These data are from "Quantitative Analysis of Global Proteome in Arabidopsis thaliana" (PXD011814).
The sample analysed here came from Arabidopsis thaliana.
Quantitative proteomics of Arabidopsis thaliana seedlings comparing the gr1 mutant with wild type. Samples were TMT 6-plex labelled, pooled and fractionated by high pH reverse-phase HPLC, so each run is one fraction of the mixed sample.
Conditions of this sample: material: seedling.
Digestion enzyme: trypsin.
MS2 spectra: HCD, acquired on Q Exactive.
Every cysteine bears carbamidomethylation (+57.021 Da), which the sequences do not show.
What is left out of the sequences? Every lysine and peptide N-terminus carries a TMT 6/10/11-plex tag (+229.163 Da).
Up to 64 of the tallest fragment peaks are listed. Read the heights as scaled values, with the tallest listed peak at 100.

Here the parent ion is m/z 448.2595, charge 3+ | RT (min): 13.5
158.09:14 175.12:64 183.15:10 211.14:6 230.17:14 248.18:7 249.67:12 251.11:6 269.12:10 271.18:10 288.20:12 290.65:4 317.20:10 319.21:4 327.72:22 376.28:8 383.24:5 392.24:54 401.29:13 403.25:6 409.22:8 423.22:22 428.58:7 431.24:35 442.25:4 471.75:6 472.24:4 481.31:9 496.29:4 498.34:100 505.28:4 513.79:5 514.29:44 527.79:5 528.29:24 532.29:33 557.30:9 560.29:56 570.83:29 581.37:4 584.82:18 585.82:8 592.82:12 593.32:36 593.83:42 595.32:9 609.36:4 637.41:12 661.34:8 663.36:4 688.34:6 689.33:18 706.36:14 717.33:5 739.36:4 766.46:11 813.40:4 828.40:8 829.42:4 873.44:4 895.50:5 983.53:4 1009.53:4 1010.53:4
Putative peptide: SNEERPILR, firm, 99%
Modified residues: only the fixed ones; Matched intensity: 65%; Backbone bonds with an ion: 8 of 8; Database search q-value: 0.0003; Protein's organism: Arabidopsis thaliana; Observed mass: 1341.757 Da
Fragment assignments: 175.12 is y1; 288.20 is y2; 401.29 is y3; 498.34 is y4; 249.67 is y4++; 327.72 is y5++; 392.24 is y6++; 513.79 is y8++; 317.20 is b1; 431.24 is b2; 560.29 is b3; 689.33 is b4; 423.22 is b5++; 471.75 is b6++; 528.29 is b7++; 158.09 is y1-NH3; 271.18 is y2-NH3; 481.31 is y4-NH3; 637.41 is y5-NH3; 319.21 is y5-NH3++; 766.46 is y6-NH3; 383.24 is y6-H2O++; 895.50 is y7-NH3; 505.28 is y8-NH3++; 828.40 is b5-NH3; 403.25 is a2; 532.29 is a3; 661.34 is a4; 442.25 is precursor-H2O+++; 183.15 is internal PI-CO; 211.14 is internal PI; 496.29 is internal ERPI; 230.17 is tag ion